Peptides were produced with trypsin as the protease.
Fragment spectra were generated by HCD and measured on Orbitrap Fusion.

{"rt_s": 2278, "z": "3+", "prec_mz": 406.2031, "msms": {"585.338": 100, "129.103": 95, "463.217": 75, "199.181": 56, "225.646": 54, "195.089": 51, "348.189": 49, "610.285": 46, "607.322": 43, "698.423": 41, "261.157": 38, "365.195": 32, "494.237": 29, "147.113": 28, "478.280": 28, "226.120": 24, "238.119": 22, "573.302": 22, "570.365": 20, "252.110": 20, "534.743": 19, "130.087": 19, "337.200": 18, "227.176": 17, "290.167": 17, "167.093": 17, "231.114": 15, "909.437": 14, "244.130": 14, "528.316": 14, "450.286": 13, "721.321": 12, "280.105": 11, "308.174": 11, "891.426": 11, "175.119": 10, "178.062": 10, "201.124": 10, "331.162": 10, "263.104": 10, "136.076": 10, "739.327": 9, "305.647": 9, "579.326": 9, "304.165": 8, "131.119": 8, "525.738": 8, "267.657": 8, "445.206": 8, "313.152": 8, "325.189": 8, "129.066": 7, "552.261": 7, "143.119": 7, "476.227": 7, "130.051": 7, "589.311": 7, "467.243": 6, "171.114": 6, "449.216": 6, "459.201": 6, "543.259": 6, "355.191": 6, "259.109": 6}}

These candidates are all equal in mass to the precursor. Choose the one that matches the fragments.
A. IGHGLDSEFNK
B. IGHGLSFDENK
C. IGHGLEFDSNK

C
Counting the matched b and y ions gives 9 for A, 9 for B and 15 for C.

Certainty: high, 99%
Annotated peaks: 129.103 (y1-H2O) | 130.087 (y1-NH3) | 143.119 (a2) | 147.113 (y1) | 171.114 (b2) | 244.130 (y2-NH3) | 252.110 (int(GHG)) | 261.157 (y2) | 304.165 (b6(2+)) | 305.647 (y5(2+)) | 308.174 (b3) | 331.162 (y3-NH3) | 337.200 (a4) | 348.189 (y3) | 365.195 (b4) | 445.206 (y4-H2O) | 450.286 (a5) | 463.217 (y4) | 478.280 (b5) | 543.259 (y10-H2O(2+)) | 552.261 (y10(2+)) | 579.326 (a6) | 589.311 (b6-H2O) | 607.322 (b6) | 610.285 (y5) | 721.321 (y6-H2O) | 739.327 (y6) | 891.426 (y8-H2O) | 909.437 (y8)